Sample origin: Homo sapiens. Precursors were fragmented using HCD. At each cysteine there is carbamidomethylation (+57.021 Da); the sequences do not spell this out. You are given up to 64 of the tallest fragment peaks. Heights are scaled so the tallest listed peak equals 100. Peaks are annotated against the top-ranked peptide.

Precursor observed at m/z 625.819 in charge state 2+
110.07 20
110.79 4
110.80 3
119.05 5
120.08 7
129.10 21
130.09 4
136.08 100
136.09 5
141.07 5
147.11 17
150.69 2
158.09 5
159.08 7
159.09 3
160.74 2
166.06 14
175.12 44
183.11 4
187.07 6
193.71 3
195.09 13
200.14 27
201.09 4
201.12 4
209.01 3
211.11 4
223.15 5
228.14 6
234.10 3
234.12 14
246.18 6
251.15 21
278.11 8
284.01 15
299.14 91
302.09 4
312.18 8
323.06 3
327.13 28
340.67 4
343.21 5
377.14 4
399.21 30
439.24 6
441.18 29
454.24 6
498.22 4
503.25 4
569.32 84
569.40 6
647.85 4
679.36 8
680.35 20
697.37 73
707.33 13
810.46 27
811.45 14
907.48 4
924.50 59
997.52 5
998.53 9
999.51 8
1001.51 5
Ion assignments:
mz,ion
175.12,y1 +R
312.18,y2 +H
399.21,y3 +S
569.32,y5 +GI
697.37,y6 +Q
810.46,y7 +L
924.50,y8 +N
327.13,b2 +YY
441.18,b3 +N
158.09,y1-NH3
679.36,y6-H2O
680.35,y6-NH3
340.67,y6-NH3++
907.48,y8-NH3
454.24,y8-NH3++
299.14,a2
183.11,int. IS-H2O
200.14,int. NL-CO
201.12,int. IS
228.14,int. NL
278.11,int. YN
110.07,immonium H
136.08,immonium Y
Rank 1: YYNLQGISHR, high
Theoretical neutral mass: 1249.6204 Da
Explained intensity: 70%
Bonds covered: 7 of 9
From protein: U5 small nuclear ribonucleoprotein 200 kDa helicase (SNRNP200, O75643)
Stretches of unproven order: G6-I7